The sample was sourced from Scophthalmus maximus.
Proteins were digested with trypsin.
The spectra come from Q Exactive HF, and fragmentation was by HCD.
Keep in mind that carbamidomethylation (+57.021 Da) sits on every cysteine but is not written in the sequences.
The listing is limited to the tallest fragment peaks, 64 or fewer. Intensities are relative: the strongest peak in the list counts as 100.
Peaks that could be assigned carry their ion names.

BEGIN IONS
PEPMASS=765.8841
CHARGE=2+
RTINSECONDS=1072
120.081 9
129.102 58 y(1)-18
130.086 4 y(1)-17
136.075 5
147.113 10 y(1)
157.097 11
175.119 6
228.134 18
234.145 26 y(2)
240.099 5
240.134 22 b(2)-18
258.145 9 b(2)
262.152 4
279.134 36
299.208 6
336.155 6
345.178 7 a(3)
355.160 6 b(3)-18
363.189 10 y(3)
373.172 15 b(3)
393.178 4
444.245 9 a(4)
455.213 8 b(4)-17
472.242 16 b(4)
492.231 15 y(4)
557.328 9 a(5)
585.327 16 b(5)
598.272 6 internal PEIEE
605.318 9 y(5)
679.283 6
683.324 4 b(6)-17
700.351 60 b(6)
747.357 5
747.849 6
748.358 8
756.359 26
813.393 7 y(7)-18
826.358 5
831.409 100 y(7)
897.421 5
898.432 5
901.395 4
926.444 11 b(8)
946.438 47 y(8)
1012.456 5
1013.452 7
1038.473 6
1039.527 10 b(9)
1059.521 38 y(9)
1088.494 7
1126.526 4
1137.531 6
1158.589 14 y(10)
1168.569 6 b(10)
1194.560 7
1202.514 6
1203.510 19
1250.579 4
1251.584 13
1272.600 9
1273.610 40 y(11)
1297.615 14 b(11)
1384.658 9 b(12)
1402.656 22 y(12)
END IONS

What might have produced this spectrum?
  KEDVIDPEIEESK - very strong, 99%